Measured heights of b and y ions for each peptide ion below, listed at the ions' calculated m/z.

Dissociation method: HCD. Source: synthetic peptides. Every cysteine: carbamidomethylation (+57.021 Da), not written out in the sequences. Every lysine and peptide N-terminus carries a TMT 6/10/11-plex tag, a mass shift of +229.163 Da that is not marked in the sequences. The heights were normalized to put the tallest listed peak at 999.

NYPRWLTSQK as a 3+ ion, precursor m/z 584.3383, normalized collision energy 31
344.213 250 b_1
376.276 624 y_1
380.719 874 b_4²⁺
504.334 375 y_2
507.276 500 b_2
530.300 250 b_6²⁺
574.343 250 y_7²⁺
580.824 125 b_7²⁺
591.366 749 y_3
622.869 375 y_8²⁺
688.370 250 b_9²⁺
692.414 999 y_4
704.401 500 y_9²⁺
805.498 375 y_5
991.577 500 y_6

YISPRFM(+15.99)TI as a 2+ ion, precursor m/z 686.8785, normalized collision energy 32
132.102 73 y_1
233.150 366 y_2
380.185 49 y_3
393.234 999 b_1
423.755 707 b_5²⁺
497.290 122 b_6²⁺
506.318 609 b_2
570.807 146 b_7²⁺
593.350 682 b_3
621.331 268 b_8²⁺
780.407 122 y_6
846.503 24 b_5
867.439 244 y_7
980.523 292 y_8

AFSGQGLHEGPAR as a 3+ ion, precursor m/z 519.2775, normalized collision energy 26
175.119 150 y_1
301.207 30 b_1
333.670 999 y_6²⁺
343.209 70 y_3
390.212 110 y_7²⁺
400.230 529 y_4
418.722 160 y_8²⁺
448.276 40 b_2
482.752 10 y_9²⁺
511.262 60 y_10²⁺
514.280 849 b_8²⁺
529.273 619 y_5
535.308 60 b_3
554.778 20 y_11²⁺
578.801 460 b_9²⁺
592.329 100 b_4
607.312 110 b_10²⁺
628.313 30 y_12²⁺
655.838 20 b_11²⁺
666.332 410 y_6
691.357 140 b_12²⁺
720.388 80 b_5
777.409 280 b_6
779.416 50 y_7
836.437 60 y_8
890.493 240 b_7

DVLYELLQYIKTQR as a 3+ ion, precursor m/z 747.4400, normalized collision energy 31
175.119 440 y_1
303.178 80 y_2
345.197 460 b_1
381.245 50 y_4²⁺
404.225 130 y_3
437.787 60 y_5²⁺
444.266 270 b_2
519.319 140 y_6²⁺
557.350 380 b_3
583.348 230 y_7²⁺
639.890 190 y_8²⁺
696.432 500 y_9²⁺
720.413 400 b_4
760.954 90 y_10²⁺
761.483 270 y_4
842.485 260 y_11²⁺
849.456 999 b_5
874.567 220 y_5
899.027 250 y_12²⁺
919.047 240 b_11²⁺
948.561 300 y_13²⁺
962.540 659 b_6
969.571 130 b_12²⁺
1033.601 440 b_13²⁺
1037.630 360 y_6
1075.624 340 b_7
1165.689 350 y_7
1203.682 160 b_8
1278.773 150 y_8

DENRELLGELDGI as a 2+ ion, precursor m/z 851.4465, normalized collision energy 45
132.102 306 y_1
189.123 306 y_2
304.150 107 y_3
345.197 999 b_1
474.240 519 b_2
493.759 266 b_6²⁺
550.301 146 b_7²⁺
578.812 253 b_8²⁺
588.283 333 b_3
643.333 626 b_9²⁺
699.875 93 b_10²⁺
744.384 80 b_4
757.388 333 b_11²⁺
873.426 93 b_5
958.509 80 y_9
986.510 67 b_6
1099.594 53 b_7
1114.610 40 y_10
1156.616 67 b_8
1228.653 53 y_11
1285.659 133 b_9
1357.696 146 y_12

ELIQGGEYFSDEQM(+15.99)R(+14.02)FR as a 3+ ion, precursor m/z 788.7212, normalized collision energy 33
175.119 30 y_1
322.187 10 y_2
359.213 30 b_1
384.203 20 y_5²⁺
448.724 60 y_6²⁺
472.297 30 b_2
585.381 50 b_3
713.440 30 b_4
767.398 999 y_5
827.482 20 b_6
956.525 60 b_7
1003.475 20 y_16²⁺
1119.588 20 b_8
1468.716 10 b_11

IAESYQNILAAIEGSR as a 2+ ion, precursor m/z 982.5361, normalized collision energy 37
175.119 310 y_1
262.151 40 y_2
319.172 669 y_3
343.254 999 b_1
414.291 519 b_2
448.215 170 y_4
543.334 679 b_3
561.299 140 y_5
630.366 460 b_4
632.336 240 y_6
703.373 290 y_7
793.429 290 b_5
816.457 350 y_8
921.488 330 b_6
929.541 170 y_9
1035.531 649 b_7
1043.584 270 y_10
1148.615 330 b_8
1171.643 250 y_11
1261.699 220 b_9
1332.736 170 b_10
1334.706 240 y_12
1403.773 120 b_11
1421.738 490 y_13
1516.857 40 b_12
1550.781 250 y_14
1621.818 689 y_15
1645.900 40 b_13
1789.953 70 b_15

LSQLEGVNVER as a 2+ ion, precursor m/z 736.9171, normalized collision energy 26
175.119 999 y_1
304.162 130 y_2
343.254 729 b_1
403.230 70 y_3
430.286 230 b_2
517.273 110 y_4
558.345 300 b_3
616.341 30 y_5
671.429 290 b_4
673.363 739 y_6
800.472 719 b_5
802.405 260 y_7
857.493 280 b_6
915.489 230 y_8
956.561 330 b_7
1043.548 190 y_9
1070.604 270 b_8
1130.580 919 y_10
1169.673 190 b_9
1298.715 579 b_10

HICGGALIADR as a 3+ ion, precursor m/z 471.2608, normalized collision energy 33
175.119 450 y_1
184.118 60 b_1²⁺
237.637 20 y_4²⁺
240.660 30 b_2²⁺
290.146 50 y_2
294.179 10 y_5²⁺
320.676 130 b_3²⁺
349.186 170 b_4²⁺
361.183 450 y_3
367.229 999 b_1
377.697 609 b_5²⁺
413.216 220 b_6²⁺
466.735 20 y_9²⁺
469.758 10 b_7²⁺
474.267 539 y_4
480.313 340 b_2
587.351 230 y_5
640.344 20 b_3
658.388 70 y_6
697.365 20 b_4
715.410 90 y_7
754.387 80 b_5
772.431 260 y_8
825.424 130 b_6
932.462 80 y_9
938.508 30 b_7

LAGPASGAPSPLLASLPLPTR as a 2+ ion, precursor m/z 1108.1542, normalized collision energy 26
175.119 60 y_1
343.254 689 b_1
373.219 170 y_3
414.291 749 b_2
471.313 589 b_3
583.356 380 y_5
639.403 260 b_5
696.440 70 y_6
716.930 40 y_14²⁺
726.435 280 b_6
783.472 280 y_7
854.509 999 y_8
873.001 80 y_18²⁺
901.512 110 y_19²⁺
937.031 140 y_20²⁺
967.594 50 y_9
1038.578 120 b_10
1177.730 110 y_11
1361.815 529 y_13
1432.836 100 b_14
1489.874 150 y_15
1576.906 70 y_16
1632.952 80 b_16
1802.017 70 y_19

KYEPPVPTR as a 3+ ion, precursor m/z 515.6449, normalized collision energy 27
175.119 250 y_1
294.218 100 b_1²⁺
333.700 130 y_6²⁺
373.219 40 y_3
375.749 70 b_2²⁺
440.271 999 b_3²⁺
488.797 160 b_4²⁺
537.323 30 b_5²⁺
569.341 70 y_5
586.858 260 b_6²⁺
666.393 310 y_6
685.908 80 b_8²⁺
879.534 40 b_3
958.499 20 y_8